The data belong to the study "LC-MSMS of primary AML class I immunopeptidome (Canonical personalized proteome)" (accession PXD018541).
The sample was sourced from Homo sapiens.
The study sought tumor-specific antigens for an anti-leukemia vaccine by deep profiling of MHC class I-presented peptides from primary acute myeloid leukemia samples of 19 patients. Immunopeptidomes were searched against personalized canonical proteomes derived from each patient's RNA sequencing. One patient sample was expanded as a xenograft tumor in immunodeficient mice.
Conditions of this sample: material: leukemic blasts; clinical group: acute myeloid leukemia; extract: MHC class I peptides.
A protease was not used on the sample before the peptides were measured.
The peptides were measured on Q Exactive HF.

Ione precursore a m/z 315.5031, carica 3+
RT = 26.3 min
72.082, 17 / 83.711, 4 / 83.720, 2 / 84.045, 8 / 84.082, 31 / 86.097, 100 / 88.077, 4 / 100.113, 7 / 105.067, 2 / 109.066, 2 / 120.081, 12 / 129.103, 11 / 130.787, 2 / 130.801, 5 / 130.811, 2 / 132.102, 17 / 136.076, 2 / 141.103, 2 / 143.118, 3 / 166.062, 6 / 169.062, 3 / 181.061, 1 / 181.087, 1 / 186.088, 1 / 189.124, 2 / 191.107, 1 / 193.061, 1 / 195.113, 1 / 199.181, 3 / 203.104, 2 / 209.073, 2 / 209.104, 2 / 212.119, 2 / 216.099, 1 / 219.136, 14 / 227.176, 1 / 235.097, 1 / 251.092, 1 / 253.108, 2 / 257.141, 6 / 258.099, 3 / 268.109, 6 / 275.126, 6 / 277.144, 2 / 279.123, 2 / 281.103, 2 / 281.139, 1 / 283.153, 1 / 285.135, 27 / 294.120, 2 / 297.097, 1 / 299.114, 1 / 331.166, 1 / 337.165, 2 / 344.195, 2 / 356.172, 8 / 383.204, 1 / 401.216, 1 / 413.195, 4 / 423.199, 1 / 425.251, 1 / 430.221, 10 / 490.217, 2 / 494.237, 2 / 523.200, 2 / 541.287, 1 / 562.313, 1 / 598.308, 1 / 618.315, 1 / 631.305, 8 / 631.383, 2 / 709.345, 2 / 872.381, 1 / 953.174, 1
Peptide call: FHAGKSQGL - 0.99
Chemical formula: C42H65N13O12 | Error: -0.1 ppm | Share of listed intensity explained: 57% | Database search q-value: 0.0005 | Protein's organism: Homo sapiens | Measured neutral mass: 943.487 Da
Ion assignments: 84.045 (immonium Q-NH3); 84.082 (immonium K-NH3); 86.097 (immonium L/I); 120.081 (immonium F); 132.102 (y1); 186.088 (internal-QG); 189.124 (y2); 209.104 (internal-HA); 216.099 (internal-SQ); 257.141 (a2); 285.135 (b2); 344.195 (internal-KSQ); 356.172 (b3); 401.216 (internal-GKSQ); 413.195 (b4); 541.287 (b5)